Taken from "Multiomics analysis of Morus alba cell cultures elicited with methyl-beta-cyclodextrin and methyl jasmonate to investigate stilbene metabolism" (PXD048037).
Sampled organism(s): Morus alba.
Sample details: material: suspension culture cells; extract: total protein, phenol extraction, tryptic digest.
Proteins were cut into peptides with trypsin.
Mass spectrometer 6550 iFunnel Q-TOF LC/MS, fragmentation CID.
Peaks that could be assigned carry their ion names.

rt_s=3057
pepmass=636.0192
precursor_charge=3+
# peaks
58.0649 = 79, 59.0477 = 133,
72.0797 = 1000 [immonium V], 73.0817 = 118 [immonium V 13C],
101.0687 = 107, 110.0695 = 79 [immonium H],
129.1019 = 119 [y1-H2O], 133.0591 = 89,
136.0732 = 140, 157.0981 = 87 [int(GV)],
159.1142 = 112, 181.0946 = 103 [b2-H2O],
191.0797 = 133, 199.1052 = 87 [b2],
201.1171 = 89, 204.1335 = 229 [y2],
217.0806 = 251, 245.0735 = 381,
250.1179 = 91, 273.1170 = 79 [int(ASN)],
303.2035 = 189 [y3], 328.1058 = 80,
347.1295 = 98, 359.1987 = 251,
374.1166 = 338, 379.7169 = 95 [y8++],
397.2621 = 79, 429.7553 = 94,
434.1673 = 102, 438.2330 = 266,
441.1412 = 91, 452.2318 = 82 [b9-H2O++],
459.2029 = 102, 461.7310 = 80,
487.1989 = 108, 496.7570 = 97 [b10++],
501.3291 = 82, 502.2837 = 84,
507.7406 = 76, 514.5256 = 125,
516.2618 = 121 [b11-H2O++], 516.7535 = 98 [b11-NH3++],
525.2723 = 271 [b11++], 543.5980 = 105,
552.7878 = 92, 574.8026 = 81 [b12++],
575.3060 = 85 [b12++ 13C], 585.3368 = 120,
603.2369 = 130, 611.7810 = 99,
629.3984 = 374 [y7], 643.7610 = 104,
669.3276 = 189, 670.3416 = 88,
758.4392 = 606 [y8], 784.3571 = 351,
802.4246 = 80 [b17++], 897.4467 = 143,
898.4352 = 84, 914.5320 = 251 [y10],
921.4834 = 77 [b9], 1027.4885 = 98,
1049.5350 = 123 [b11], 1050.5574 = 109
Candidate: TPVHTIASNAGVEGAVVVGK, 0.90
Mods: none; Elemental formula: C83H140N24O27; Calculated monoisotopic mass: 1905.0320 Da; Precursor mass error: +2.0 ppm; Explained intensity: 46%; Measured neutral mass: 1905.036 Da; Order taken from the database: T1-P2, V3-N9, G14-V17, G19-K20
Another precursor seems to contribute: DEEIDYFPSR [z=2] - 374.12 b3 | 487.20 b4 | 784.36 y6 | 897.45 y7